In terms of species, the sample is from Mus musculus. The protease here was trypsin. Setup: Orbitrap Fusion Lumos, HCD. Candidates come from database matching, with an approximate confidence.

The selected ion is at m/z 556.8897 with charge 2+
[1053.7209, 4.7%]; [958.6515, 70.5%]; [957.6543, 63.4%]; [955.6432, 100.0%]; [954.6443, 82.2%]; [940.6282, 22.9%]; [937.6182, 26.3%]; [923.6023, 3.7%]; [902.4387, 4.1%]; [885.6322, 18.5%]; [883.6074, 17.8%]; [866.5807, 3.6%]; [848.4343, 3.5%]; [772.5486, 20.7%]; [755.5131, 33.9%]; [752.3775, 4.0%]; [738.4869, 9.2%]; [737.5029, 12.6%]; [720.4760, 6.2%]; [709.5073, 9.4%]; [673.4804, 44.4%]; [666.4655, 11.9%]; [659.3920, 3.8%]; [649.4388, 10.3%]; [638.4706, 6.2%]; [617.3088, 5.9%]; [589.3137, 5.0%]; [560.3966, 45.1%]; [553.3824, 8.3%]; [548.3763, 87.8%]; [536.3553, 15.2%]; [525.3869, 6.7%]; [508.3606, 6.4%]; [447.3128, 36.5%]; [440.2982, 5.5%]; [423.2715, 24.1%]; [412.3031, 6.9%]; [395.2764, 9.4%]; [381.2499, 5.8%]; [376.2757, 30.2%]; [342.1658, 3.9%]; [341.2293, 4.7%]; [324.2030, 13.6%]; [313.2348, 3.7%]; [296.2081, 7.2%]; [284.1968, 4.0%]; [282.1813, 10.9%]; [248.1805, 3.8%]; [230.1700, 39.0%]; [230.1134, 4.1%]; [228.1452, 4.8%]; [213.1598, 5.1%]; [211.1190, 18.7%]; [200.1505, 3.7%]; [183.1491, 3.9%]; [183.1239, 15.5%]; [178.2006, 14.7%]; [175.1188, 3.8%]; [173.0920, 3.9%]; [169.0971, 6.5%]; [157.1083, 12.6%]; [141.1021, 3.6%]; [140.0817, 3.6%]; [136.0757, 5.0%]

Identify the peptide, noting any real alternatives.
- RALVILAK[+229.1629] (0.99)

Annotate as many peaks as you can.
[(376.28, "y1+ +K[+229.1629]"), (447.31, "y2+ +A"), (560.40, "y3+ +L"), (673.48, "y4+ +I"), (772.55, "y5+ +V"), (885.63, "y6+ +L"), (228.15, "b2+ +RA"), (341.23, "b3+ +L"), (440.30, "b4+ +V"), (553.38, "b5+ +I"), (666.47, "b6+ +L"), (737.50, "b7+ +A"), (211.12, "b2-NH3+"), (324.20, "b3-NH3+"), (423.27, "b4-NH3+"), (536.36, "b5-NH3+"), (649.44, "b6-NH3+"), (720.48, "b7-NH3+"), (200.15, "a2+"), (313.23, "a3+"), (412.30, "a4+"), (525.39, "a5+"), (638.47, "a6+"), (709.51, "a7+"), (548.38, "precursor-NH3++"), (213.16, "internal-LV"), (284.20, "internal-ALV"), (230.17, "whole tag")]

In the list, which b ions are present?
b2, b3, b4, b5, b6 and b7.

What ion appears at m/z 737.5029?
The peak at m/z 737.5029 is assigned to b7+, which represents the first 7 residues (RALVILA), charge 1+.